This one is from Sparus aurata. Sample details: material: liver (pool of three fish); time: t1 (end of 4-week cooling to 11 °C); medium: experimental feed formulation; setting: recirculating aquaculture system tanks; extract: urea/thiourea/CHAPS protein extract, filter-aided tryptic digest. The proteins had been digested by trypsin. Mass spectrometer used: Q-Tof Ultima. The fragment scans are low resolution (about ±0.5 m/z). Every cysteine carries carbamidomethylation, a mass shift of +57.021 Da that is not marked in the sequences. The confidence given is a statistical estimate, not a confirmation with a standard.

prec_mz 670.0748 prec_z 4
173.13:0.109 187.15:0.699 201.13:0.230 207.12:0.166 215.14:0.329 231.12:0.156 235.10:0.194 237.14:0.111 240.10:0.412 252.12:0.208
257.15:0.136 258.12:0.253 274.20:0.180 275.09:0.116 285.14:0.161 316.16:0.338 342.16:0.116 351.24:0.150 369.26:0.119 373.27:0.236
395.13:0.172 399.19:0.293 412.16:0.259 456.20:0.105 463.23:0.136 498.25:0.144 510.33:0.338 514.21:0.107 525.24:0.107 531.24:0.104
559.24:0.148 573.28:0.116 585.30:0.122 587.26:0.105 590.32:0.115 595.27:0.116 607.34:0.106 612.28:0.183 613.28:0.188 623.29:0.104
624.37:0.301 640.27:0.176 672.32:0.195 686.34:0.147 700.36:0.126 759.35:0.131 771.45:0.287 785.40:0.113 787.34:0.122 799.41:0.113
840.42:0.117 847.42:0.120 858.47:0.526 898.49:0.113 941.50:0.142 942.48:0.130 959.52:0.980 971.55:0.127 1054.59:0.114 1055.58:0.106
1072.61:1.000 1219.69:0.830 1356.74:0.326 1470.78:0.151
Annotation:
187.15,a2
215.14,b2
257.15,y2-NH3
274.20,y2
316.16,a3
373.27,y3
510.33,y4
607.34,y5-NH3
624.37,y5
771.45,y6
840.42,y7-H2O
858.47,y7
941.50,y8-H2O
959.52,y8
1054.59,y9-H2O
1072.61,y9
1219.69,y10
1356.74,y11
1470.78,y12
Proposed peptide: TIEQFSLDICNHFLTSFNHVVR
Posterior probability: 99%
Close rivals: none
PTMs: only the fixed ones | Formula: C120H181N33O35S | Calculated mass: 2676.3119 Da | Matched intensity: 51% | Bond coverage: 12 of 21 | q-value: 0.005 | Source protein: Uricase (uox, A0A671YRD6) | Residues: 81-102